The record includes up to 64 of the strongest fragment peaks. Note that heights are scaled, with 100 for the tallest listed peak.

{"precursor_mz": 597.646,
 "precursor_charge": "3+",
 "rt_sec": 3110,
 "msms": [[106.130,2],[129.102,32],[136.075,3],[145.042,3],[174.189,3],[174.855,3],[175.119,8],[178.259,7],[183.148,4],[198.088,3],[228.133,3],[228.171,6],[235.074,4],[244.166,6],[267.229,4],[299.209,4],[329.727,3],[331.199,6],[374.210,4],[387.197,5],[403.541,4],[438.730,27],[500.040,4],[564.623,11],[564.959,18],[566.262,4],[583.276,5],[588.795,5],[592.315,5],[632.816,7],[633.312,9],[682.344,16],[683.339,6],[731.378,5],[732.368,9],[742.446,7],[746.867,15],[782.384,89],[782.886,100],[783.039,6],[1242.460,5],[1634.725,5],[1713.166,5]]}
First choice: VKAEVVSSDERESSLR
Confidence in the match: confident, 99%
Alternatives: none found
Modified residues: none
Calculated mass: 1789.9170 Da
Bonds covered: 9 of 15
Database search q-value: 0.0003
Measured neutral mass: 1789.916 Da
Order taken from the database: S7-D9, R11-L15
Marked peaks:
175.119  y1
374.210  y6 2+
438.730  y7 2+
583.276  y10 2+
632.816  y11 2+
682.344  y12 2+
746.867  y13 2+
782.384  y14 2+
564.623  y15 3+
228.171  b2
299.209  b3
564.959  y15 3+ 13C
633.312  y11 2+ 13C
782.886  y14 2+ 13C

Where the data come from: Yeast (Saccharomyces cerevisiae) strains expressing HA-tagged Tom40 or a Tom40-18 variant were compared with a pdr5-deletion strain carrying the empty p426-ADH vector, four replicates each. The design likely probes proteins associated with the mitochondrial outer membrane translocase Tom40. The sample: organism: Saccharomyces cerevisiae. The proteins were cleaved with trypsin. Note that fragmentation was by HCD.